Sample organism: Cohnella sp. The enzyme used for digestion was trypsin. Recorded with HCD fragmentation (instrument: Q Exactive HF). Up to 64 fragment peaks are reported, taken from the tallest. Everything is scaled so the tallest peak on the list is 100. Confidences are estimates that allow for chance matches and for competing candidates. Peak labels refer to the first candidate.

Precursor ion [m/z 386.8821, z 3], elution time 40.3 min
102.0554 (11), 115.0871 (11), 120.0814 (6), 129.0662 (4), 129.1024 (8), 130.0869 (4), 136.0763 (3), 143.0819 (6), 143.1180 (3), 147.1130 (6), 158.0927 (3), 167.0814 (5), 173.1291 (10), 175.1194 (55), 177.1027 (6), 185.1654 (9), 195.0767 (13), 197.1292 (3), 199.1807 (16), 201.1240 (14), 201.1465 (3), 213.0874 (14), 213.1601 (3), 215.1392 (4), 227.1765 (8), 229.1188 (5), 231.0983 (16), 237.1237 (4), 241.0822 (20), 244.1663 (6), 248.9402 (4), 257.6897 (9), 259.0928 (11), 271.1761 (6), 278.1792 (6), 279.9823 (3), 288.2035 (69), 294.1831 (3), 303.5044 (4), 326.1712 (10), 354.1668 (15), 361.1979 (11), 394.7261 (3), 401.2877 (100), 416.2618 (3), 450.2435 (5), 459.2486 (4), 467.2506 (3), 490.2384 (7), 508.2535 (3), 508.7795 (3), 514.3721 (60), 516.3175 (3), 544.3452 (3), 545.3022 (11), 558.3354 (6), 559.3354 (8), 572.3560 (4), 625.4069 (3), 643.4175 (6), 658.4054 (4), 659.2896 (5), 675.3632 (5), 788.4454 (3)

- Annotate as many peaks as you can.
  {"175.1194": "y1 +R", "361.1979": "y2 +W", "675.3632": "y5 +AKD", "788.4454": "y6 +L", "394.7261": "y6^2+", "459.2486": "y7^2+ +E", "508.7795": "y8^2+ +V", "143.0819": "b2 +AA", "158.0927": "y1-NH3", "450.2435": "y7-H2O^2+", "115.0871": "a2", "102.0554": "imm(E)"}

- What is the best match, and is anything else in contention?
  AAVELAKDWR 99%